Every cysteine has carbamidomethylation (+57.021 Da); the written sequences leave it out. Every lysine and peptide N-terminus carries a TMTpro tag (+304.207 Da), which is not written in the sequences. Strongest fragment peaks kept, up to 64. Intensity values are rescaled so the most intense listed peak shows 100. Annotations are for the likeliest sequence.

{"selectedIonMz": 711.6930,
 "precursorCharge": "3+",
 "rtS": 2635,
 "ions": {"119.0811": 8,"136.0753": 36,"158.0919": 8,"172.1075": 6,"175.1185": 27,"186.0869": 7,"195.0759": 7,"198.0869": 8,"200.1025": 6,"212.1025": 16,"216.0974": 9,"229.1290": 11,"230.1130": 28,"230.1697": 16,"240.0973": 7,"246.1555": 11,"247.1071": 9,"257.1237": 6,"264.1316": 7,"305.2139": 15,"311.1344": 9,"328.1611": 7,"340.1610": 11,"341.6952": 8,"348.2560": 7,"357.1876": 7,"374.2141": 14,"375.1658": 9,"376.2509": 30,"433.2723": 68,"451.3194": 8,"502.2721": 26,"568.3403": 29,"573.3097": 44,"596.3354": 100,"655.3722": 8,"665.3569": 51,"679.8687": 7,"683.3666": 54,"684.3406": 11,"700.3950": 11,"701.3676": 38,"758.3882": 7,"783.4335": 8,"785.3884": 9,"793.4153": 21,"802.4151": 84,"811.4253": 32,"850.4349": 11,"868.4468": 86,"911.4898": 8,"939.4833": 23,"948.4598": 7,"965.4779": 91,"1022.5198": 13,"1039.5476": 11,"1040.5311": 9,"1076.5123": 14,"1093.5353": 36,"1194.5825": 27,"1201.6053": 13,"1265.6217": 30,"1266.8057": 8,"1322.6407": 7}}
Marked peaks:
175.1185 → y1
246.1555 → y2
374.2141 → y3
502.2721 → y4
573.3097 → y5
701.3676 → y6
802.4151 → y7
965.4779 → y8
1093.5353 → y9
1194.5825 → y10
1265.6217 → y11
1322.6407 → y12
376.2509 → b1
433.2723 → b2
596.3354 → b3
683.3666 → b4
811.4253 → b5
868.4468 → b6
939.4833 → b7
1040.5311 → b8
158.0919 → y1-NH3
229.1290 → y2-NH3
357.1876 → y3-NH3
684.3406 → y6-NH3
785.3884 → y7-NH3
948.4598 → y8-NH3
1076.5123 → y9-NH3
665.3569 → b4-H2O
793.4153 → b5-H2O
850.4349 → b6-H2O
1022.5198 → b8-H2O
348.2560 → a1
568.3403 → a3
655.3722 → a4
783.4335 → a5
911.4898 → a7
172.1075 → internal QA-CO
186.0869 → internal QG
198.0869 → internal SQ-H2O
200.1025 → internal QA
212.1025 → internal TQ-H2O
216.0974 → internal SQ
230.1130 → internal TQ
257.1237 → internal QQ
328.1611 → internal QAQ
136.0753 → Y immonium
305.2139 → tag ion
Shortlist: {"AGYSQGATQYTQAQQAR": "99%"}
Modifications: only the fixed ones
Protein: Zinc finger RNA-binding protein (Zfr, O88532)
Protein positions: 192-208
Protein's organism: Mus musculus
Observed mass: 2132.057 Da
Order not fixed by the main ion series: none

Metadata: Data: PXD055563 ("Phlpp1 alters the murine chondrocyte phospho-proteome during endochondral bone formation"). Sample origin: Mus musculus. The sample: material: chondrocytes; extract: total protein (unenriched); fraction: 09. Protein digestion was performed with trypsin. The measurements were made on Orbitrap Fusion Lumos.